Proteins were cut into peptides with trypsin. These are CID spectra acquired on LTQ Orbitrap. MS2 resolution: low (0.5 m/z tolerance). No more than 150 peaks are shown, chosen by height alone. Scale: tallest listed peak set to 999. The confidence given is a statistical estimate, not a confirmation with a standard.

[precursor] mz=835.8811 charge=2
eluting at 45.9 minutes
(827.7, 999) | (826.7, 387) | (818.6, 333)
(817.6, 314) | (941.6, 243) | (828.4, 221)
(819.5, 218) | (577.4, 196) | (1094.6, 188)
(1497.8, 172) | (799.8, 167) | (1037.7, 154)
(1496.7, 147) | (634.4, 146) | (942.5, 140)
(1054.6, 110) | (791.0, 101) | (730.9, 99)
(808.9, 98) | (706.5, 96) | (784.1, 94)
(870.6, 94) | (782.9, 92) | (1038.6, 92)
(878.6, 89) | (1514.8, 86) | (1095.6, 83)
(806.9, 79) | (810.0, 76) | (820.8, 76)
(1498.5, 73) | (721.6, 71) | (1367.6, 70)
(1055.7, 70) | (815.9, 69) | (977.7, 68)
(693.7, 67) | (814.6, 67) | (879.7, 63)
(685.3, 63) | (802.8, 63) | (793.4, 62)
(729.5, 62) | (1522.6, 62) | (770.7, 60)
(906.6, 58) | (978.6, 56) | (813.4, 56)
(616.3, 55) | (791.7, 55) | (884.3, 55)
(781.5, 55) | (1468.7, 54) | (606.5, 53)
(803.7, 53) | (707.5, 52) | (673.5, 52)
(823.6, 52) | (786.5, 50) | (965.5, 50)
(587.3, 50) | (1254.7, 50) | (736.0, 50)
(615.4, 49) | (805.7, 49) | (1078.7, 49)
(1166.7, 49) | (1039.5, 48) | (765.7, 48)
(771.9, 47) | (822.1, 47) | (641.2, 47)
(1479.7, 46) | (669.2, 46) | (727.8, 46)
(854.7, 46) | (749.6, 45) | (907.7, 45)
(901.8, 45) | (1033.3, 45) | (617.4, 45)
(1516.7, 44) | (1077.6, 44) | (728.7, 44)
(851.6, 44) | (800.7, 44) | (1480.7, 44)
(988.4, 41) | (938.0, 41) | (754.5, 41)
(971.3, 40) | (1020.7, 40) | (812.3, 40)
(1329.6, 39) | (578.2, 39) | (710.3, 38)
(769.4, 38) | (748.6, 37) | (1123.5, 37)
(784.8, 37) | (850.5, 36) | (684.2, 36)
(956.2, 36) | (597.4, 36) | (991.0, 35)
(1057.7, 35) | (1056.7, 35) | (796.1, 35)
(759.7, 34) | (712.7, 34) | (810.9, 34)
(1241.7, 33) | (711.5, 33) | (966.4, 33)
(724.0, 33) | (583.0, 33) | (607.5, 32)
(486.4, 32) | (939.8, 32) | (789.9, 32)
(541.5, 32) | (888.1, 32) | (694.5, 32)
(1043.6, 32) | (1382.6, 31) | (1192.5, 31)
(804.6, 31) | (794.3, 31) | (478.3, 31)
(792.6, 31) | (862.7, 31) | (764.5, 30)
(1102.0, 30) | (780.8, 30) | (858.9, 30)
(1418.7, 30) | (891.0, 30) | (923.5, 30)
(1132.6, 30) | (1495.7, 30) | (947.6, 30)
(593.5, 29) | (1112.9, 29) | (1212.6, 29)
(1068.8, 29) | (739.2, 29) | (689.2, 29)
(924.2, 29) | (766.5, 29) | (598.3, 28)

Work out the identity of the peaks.
577.4 y4, 706.5 y5, 906.6 y7, 1037.7 y8, 1166.7 y9, 1514.8 y12, 634.4 b5, 878.6 b7, 965.5 b8, 1094.6 b9, 1254.7 b10, 1367.6 b11, 1496.7 b12, 1497.8 y12-NH3, 947.6 b8-H2O, 1077.6 b9-NH3, 826.7 parent-H2O(2+), 578.2 y4 iso1, 707.5 y5 iso1, 879.7 b7 iso1, 966.4 b8 iso1, 1038.6 y8 iso1, 1095.6 b9 iso1

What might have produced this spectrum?
RGQYEMLSEC(cam)LER (0.99)

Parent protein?
Tetratricopeptide repeat protein 7B (Ttc7b, E9Q6P5), residues 376 to 388.

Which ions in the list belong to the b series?
b5, b7, b8, b9, b10, b11 and b12.